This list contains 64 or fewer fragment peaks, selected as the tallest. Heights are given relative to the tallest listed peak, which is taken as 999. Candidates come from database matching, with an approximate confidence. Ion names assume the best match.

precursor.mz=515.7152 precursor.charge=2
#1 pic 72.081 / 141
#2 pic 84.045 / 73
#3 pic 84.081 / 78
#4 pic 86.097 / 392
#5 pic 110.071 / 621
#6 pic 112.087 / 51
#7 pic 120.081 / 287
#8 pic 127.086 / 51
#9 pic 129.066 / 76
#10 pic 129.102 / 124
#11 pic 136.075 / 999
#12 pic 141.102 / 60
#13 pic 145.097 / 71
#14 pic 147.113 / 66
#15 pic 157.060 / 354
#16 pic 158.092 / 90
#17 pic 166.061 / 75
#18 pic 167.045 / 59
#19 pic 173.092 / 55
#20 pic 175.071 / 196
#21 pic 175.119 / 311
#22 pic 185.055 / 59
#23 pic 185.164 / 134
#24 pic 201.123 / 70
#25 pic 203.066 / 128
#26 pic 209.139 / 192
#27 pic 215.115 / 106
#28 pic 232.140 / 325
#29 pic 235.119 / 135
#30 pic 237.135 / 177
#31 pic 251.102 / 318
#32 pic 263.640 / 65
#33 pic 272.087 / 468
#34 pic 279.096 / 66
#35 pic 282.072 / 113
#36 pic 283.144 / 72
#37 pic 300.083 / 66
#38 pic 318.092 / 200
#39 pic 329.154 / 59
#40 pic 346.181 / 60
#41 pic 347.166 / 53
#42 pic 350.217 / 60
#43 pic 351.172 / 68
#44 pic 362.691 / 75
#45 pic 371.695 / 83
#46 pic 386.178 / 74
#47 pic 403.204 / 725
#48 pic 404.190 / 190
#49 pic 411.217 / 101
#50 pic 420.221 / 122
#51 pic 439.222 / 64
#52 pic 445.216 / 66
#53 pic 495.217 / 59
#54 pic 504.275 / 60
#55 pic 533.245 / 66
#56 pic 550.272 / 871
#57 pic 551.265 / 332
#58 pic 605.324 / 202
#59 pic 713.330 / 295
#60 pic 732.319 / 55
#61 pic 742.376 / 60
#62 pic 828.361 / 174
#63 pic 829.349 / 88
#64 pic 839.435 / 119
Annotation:
y1: 175.119
y2: 232.140
y3: 346.181
y4: 403.204
y5: 550.272
y6: 713.330
y7: 828.361
b2: 203.066
b3: 318.092
y1-NH3: 158.092
y2-NH3: 215.115
y3-NH3: 329.154
y4-NH3: 386.178
y5-NH3: 533.245
b2-H2O: 185.055
b3-H2O: 300.083
a2: 175.071
int(DY-CO): 251.102
int(DY): 279.096
imm R-NH3: 112.087
imm F: 120.081
imm Y: 136.075
First choice: SS(+27.99)DYFGNGR - very low; else S(+27.99)SDYFGNGR - very low; else (+27.99)-SSDYFGNGR - very low
The fragments leave the site open.

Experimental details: Species: Homo sapiens. Salivary proteins methanol/chloroform precipitated, FASP trypsin digestion, C18 desalting; nanoLC C18 (60 min 6-40% acetonitrile gradient) on Q Exactive Orbitrap, top-10 data-dependent acquisition, positive mode. Sample conditions: material: saliva. The peptides result from digestion with trypsin. Which instrument and fragmentation? Q Exactive and HCD.